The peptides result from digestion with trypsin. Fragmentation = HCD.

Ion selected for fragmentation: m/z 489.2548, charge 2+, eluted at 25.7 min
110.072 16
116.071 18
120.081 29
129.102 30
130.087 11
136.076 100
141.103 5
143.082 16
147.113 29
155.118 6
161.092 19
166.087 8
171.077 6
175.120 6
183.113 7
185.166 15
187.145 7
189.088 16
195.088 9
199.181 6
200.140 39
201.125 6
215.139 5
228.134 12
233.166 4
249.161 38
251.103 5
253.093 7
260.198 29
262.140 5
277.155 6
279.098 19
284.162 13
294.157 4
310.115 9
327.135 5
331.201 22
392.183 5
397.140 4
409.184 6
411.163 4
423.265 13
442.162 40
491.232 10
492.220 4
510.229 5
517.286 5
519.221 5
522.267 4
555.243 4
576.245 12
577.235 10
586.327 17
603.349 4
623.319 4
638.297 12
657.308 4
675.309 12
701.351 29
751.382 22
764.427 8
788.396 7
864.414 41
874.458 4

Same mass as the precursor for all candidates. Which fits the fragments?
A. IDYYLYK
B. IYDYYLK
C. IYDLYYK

Answer: B (IYDYYLK). For the b and y ions, the match counts are 6 for A, 9 for B and 6 for C.

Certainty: fairly high, 90%
Also possible: LYDYYLK - very low, 5%
Peaks accounted for for the first candidate: 147.113 (y1 +K) | 260.198 (y2 +L) | 423.265 (y3 +Y) | 586.327 (y4 +Y) | 701.351 (y5 +D) | 864.414 (y6 +Y) | 277.155 (b2 +IY) | 392.183 (b3 +D) | 555.243 (b4 +Y) | 129.102 (y1-H2O) | 130.087 (y1-NH3) | 249.161 (a2) | 442.162 (int. YDY) | 136.076 (imm. Y)